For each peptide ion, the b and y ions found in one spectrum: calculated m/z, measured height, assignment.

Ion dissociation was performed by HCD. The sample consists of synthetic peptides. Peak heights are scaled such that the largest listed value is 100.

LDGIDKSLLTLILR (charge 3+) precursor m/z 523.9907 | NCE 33
<peaks>
{229.118, 29} = b2
{288.203, 23} = y2
{401.287, 50} = y3
{514.371, 45} = y4
{615.419, 100} = y5
{671.427, 87} = y12++
{728.503, 29} = y6
{728.940, 68} = y13++
{841.587, 16} = y7
{928.619, 44} = y8
</peaks>

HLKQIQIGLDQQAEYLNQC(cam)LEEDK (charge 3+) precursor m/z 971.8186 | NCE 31
<peaks>
{147.113, 62} = y1
{251.150, 100} = b2
{262.140, 54} = y2
{391.182, 36} = y3
{459.780, 30} = b8++
{520.225, 45} = y4
{573.835, 32} = b10++
{620.388, 32} = b5
{633.309, 62} = y5
{637.864, 33} = b11++
{737.412, 39} = b13++
{748.446, 39} = b6
{793.340, 82} = y6
{801.934, 34} = b14++
{861.531, 51} = b7
{883.465, 36} = b15++
{921.398, 52} = y7
{1035.441, 69} = y8
{1146.663, 45} = b10
{1148.525, 46} = y9
{1311.589, 41} = y10
</peaks>

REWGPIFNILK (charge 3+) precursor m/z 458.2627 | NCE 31
<peaks>
{147.113, 11} = y1
{244.166, 4} = y4++
{260.197, 14} = y2
{286.151, 6} = b2
{313.656, 5} = b5++
{373.281, 5} = y3
{422.768, 4} = y7++
{472.230, 4} = b3
{487.324, 9} = y4
{529.252, 100} = b4
{626.305, 3} = b5
{634.392, 35} = y5
{739.389, 7} = b6
{747.476, 13} = y6
{844.529, 4} = y7
</peaks>

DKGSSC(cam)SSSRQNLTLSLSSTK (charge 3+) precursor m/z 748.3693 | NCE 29
<peaks>
{147.113, 44} = y1
{244.129, 21} = b2
{248.160, 16} = y2
{301.151, 6} = b3
{335.193, 8} = y3
{422.225, 10} = y4
{535.309, 6} = y5
{622.341, 8} = y6
{735.425, 7} = y7
{761.415, 12} = y14++
{804.931, 12} = y15++
{836.472, 11} = y8
{884.947, 16} = y16++
{928.463, 24} = y17++
{971.979, 21} = y18++
{1000.489, 100} = y19++
</peaks>

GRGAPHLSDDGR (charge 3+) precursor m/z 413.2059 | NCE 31
<peaks>
{171.598, 1} = b4++
{175.119, 9} = y1
{214.130, 3} = b2
{220.124, 27} = b5++
{232.140, 70} = y2
{271.151, 3} = b3
{288.654, 92} = b6++
{331.659, 1} = y6++
{342.188, 36} = b4
{345.196, 10} = b7++
{347.167, 36} = y3
{388.712, 5} = b8++
{400.188, 4} = y7++
{439.241, 33} = b5
{446.225, 5} = b9++
{448.715, 4} = y8++
{462.194, 14} = y4
{484.233, 1} = y9++
{503.739, 10} = b10++
{512.744, 2} = y10++
{549.226, 100} = y5
{576.300, 46} = b6
{662.310, 60} = y6
{799.369, 6} = y7
</peaks>

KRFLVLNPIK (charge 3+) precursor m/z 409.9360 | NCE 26
<peaks>
{147.113, 52} = y1
{179.128, 10} = y3++
{260.197, 12} = y2
{273.182, 8} = b4++
{292.692, 8} = y5++
{322.716, 23} = b5++
{342.226, 4} = y6++
{357.250, 99} = y3
{379.258, 13} = b6++
{432.272, 3} = b3
{436.279, 61} = b7++
{471.293, 71} = y4
{472.302, 13} = y8++
{484.806, 43} = b8++
{541.348, 8} = b9++
{545.356, 21} = b4
{550.353, 8} = y9++
{584.377, 100} = y5
{644.424, 35} = b5
{683.445, 24} = y6
{757.508, 8} = b6
{871.551, 22} = b7
</peaks>

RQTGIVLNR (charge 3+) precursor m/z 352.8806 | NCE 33
<peaks>
{175.119, 100} = y1
{285.167, 5} = b2
{289.162, 23} = y2
{307.703, 13} = y5++
{386.215, 8} = b3
{402.246, 65} = y3
{443.236, 66} = b4
{501.314, 46} = y4
{556.320, 31} = b5
{614.398, 8} = y5
{655.389, 4} = b6
</peaks>